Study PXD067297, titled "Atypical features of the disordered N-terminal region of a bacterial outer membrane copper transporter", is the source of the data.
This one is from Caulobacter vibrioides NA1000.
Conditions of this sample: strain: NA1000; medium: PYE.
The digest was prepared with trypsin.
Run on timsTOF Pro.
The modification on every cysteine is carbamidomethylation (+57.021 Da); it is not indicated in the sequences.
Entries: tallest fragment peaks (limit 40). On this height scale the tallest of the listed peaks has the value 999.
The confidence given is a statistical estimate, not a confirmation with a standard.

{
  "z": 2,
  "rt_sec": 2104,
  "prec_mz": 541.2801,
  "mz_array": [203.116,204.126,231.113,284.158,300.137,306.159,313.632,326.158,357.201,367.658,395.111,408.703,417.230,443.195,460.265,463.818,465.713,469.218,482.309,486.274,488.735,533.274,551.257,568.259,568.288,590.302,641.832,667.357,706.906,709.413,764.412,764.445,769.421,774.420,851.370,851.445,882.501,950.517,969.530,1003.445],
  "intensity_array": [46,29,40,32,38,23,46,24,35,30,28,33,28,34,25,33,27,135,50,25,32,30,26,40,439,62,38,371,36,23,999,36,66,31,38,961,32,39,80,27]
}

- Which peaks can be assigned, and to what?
  306.159	y2 +MR
469.218	y3 +Y
568.288	y4 +V
667.357	y5 +V
764.412	y6 +P
851.445	y7 +S
950.517	y8 +V
231.113	b2 +MV
551.257	y4-NH3
300.137	b3-H2O
284.158	internal VSP
590.302	internal PVVYM

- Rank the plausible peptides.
  MVSPVVYMR - confident

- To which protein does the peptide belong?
  Cytochrome P450 CypX (CCNA_00995, A0A0H3C733), residues 327 to 335.

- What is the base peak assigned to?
  What appears at m/z 764.412 is y6, namely the last 6 residues (PVVYMR), charge 1+.

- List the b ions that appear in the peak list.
  b2.